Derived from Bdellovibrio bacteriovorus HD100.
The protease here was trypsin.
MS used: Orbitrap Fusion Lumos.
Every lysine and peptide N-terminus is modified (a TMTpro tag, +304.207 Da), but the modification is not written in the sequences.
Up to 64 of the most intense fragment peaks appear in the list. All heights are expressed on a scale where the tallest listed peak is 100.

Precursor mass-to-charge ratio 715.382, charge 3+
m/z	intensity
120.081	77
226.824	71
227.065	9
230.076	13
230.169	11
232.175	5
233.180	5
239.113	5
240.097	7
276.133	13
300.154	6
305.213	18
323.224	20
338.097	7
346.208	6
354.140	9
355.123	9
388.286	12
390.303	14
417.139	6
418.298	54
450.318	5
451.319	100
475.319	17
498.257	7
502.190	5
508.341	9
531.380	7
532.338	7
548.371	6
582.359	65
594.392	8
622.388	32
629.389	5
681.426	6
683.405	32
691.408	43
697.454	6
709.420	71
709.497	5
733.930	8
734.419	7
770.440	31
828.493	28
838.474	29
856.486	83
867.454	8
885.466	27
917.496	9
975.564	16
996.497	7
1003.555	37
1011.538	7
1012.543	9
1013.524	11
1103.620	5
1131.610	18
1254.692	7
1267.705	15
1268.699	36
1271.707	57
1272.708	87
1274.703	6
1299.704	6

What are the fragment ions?
451.319 -> y1 +K; 582.359 -> y2 +M; 683.405 -> y3 +T; 770.440 -> y4 +S; 885.466 -> y5 +D; 1013.524 -> y6 +Q; 418.298 -> b1 +I; 475.319 -> b2 +G; 622.388 -> b3 +F; 709.420 -> b4 +S; 856.486 -> b5 +F; 1003.555 -> b6 +F; 1131.610 -> b7 +Q; 867.454 -> y5-H2O; 996.497 -> y6-NH3; 498.257 -> y6-H2O^2; 691.408 -> b4-H2O; 838.474 -> b5-H2O; 390.303 -> a1; 594.392 -> a3; 681.426 -> a4; 828.493 -> a5; 975.564 -> a6; 1103.620 -> a7; 276.133 -> internal FQ; 120.081 -> immonium F; 305.213 -> tag ion

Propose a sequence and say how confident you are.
{"IGFSFFQQDSTMK": 0.99}

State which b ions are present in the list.
b1, b2, b3, b4, b5, b6 and b7.